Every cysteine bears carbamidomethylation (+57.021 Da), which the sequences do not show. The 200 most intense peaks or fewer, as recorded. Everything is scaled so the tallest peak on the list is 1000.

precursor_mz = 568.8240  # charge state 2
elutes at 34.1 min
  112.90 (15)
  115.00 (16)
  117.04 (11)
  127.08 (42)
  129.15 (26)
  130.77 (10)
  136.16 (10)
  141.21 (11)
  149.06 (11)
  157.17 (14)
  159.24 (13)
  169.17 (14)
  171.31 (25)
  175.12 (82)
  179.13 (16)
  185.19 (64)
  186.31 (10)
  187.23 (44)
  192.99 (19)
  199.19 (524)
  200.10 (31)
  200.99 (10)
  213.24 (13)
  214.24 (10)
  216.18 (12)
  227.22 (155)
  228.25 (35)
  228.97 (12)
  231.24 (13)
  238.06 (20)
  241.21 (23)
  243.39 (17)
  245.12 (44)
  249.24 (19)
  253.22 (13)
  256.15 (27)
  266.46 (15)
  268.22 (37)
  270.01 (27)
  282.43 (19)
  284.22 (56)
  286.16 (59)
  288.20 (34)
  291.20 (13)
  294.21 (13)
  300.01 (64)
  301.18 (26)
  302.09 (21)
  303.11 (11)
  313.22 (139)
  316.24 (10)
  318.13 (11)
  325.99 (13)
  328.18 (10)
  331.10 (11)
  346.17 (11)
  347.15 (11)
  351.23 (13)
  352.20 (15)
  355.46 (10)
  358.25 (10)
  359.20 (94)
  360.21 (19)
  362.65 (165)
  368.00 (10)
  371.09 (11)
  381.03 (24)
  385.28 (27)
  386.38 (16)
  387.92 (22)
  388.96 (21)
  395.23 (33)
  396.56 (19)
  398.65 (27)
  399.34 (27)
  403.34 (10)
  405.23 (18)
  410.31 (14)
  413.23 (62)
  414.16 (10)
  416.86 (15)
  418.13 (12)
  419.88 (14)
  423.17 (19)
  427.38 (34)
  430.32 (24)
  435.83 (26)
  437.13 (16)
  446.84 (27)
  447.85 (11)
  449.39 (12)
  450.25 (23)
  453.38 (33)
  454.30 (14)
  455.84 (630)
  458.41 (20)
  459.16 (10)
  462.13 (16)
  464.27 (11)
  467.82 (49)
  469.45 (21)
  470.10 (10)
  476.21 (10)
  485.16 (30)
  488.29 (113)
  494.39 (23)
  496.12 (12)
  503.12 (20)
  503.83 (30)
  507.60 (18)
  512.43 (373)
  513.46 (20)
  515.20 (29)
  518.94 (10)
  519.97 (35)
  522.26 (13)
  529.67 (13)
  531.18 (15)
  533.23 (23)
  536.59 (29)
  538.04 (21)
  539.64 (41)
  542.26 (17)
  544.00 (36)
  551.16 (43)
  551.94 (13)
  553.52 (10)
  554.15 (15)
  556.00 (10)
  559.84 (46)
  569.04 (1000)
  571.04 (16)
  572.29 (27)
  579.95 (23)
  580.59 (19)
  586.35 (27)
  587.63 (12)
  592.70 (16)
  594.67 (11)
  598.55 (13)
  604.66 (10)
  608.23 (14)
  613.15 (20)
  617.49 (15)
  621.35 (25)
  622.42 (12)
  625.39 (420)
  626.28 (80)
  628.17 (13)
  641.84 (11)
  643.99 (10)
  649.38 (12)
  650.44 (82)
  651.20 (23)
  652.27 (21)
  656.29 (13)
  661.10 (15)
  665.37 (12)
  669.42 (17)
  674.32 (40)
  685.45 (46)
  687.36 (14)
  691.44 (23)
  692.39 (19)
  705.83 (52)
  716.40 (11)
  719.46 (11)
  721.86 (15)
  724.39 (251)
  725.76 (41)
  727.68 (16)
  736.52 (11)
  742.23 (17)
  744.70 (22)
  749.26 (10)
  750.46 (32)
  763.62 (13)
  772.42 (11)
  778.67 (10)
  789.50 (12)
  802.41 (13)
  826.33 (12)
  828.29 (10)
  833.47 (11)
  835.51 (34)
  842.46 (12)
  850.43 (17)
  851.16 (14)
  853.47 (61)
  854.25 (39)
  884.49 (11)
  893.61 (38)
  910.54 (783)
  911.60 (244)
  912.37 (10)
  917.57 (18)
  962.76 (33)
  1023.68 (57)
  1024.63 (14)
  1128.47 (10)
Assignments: y1 at 175.12, y2 at 288.20, y3 at 359.20, y4 at 488.29, y5 at 625.39, y5^2 at 313.22, y6 at 724.39, y6^2 at 362.65, y7 at 853.47, y8 at 910.54, y8^2 at 455.84, b2 at 227.22, b3 at 284.22, b4 at 413.23, y7-H2O at 835.51, b4-H2O at 395.23, b5-H2O at 494.39, a2 at 199.19, a3 at 256.15, a4 at 385.28, y9^2 or b5 at 512.43, y3 isotope at 360.21, b4 isotope at 414.16, y5 isotope at 626.28, y8 isotope at 911.60
Call: LLGEVHEAIR, probability 99%
Theoretical neutral mass: 1135.6350 Da | Intensity explained: 50% | Backbone bonds with an ion: 8 of 9 | Taxon: Methylorubrum extorquens | Order not shown by the fragments: none

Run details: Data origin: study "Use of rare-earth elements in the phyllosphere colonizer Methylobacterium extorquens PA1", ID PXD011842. This one is from Methylorubrum extorquens PA1. Recorded for this sample: strain: PA1; material: bacterial cells. Proteolysis was carried out with trypsin. Run on Orbitrap Fusion, fragmented with HCD. MS2 resolution: low (0.5 m/z tolerance).